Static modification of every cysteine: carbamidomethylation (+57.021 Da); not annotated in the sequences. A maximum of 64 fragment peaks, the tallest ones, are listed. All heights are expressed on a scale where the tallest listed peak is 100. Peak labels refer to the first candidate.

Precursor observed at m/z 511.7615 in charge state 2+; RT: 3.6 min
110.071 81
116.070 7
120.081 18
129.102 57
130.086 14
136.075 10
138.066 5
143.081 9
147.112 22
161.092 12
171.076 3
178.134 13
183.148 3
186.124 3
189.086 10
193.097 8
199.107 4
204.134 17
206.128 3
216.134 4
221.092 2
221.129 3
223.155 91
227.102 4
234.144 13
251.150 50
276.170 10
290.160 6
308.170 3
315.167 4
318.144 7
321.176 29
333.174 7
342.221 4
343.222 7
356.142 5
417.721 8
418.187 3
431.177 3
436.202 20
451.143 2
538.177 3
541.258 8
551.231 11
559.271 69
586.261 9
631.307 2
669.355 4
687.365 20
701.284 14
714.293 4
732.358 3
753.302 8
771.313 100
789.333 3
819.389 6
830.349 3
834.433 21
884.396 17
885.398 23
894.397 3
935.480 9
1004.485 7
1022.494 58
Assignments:
mz,ion
120.081,imm. F
129.102,y1-H2O
130.086,y1-NH3
147.112,y1
161.092,a2
171.076,b2-H2O
186.124,y2-H2O
189.086,b2
204.134,y2
315.167,y3-H2O
318.144,b3-H2O
333.174,y3
356.142,int(PEE)
417.721,y7++
541.258,y5-H2O
559.271,y5
669.355,y6-H2O
687.365,y6
819.389,b7
834.433,y7
935.480,y8
Suggested sequence: STFKPEEGK 0.99
Monoisotopic mass: 1021.5080 Da | Precursor error: +0.4 ppm | Bond coverage: 7 of 8 | Neutral mass: 1021.508 Da | Order not shown by the fragments: P5-E6

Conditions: Cleaved with trypsin. Data acquired on Orbitrap Fusion Lumos.